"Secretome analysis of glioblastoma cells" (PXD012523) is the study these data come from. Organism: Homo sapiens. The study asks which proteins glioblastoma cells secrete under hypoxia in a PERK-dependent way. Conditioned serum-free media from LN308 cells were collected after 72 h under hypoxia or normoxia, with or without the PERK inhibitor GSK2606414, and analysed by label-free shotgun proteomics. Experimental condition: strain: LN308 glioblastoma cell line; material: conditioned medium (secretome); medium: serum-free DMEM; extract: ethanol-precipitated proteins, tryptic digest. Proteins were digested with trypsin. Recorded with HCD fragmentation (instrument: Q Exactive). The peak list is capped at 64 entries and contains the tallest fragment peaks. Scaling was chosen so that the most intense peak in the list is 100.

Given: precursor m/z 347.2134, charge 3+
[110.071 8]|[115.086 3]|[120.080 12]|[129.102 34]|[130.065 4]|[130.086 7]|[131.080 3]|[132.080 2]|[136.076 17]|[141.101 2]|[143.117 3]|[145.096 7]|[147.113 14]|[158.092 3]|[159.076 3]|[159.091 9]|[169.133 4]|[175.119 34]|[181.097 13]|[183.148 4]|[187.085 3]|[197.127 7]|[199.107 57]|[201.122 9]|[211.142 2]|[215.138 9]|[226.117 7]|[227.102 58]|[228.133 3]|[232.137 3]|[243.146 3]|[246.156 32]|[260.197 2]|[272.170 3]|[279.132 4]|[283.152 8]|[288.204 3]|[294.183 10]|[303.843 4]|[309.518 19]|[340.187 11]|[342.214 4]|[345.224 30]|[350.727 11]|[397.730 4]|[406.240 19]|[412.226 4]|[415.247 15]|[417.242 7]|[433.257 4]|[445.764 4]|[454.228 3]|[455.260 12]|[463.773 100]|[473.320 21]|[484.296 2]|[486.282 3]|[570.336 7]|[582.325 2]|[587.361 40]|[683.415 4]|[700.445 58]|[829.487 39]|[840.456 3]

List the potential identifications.
IPELNKVAR, high

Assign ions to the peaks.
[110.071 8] [?]|[115.086 3] [?]|[120.080 12] [?]|[129.102 34] [?]|[130.065 4] [?]|[130.086 7] [?]|[131.080 3] [?]|[132.080 2] [?]|[136.076 17] [?]|[141.101 2] [?]|[143.117 3] [?]|[145.096 7] [?]|[147.113 14] [?]|[158.092 3] [y1-NH3]|[159.076 3] [?]|[159.091 9] [?]|[169.133 4] [?]|[175.119 34] [y1]|[181.097 13] [?]|[183.148 4] [a2]|[187.085 3] [?]|[197.127 7] [?]|[199.107 57] [int PE-CO]|[201.122 9] [?]|[211.142 2] [b2]|[215.138 9] [?]|[226.117 7] [?]|[227.102 58] [int PE]|[228.133 3] [int LN]|[232.137 3] [?]|[243.146 3] [int NK]|[246.156 32] [y2]|[260.197 2] [?]|[272.170 3] [?]|[279.132 4] [?]|[283.152 8] [?]|[288.204 3] [?]|[294.183 10] [y5^2]|[303.843 4] [?]|[309.518 19] [y8^3]|[340.187 11] [b3]|[342.214 4] [y6-NH3^2]|[345.224 30] [y3]|[350.727 11] [y6^2]|[397.730 4] [?]|[406.240 19] [y7-H2O^2]|[412.226 4] [?]|[415.247 15] [y7^2]|[417.242 7] [?]|[433.257 4] [b8^2]|[445.764 4] [?]|[454.228 3] [int PELN]|[455.260 12] [y8-NH3^2]|[463.773 100] [y8^2]|[473.320 21] [y4]|[484.296 2] [?]|[486.282 3] [?]|[570.336 7] [y5-NH3]|[582.325 2] [int PELNK]|[587.361 40] [y5]|[683.415 4] [y6-NH3]|[700.445 58] [y6]|[829.487 39] [y7]|[840.456 3] [?]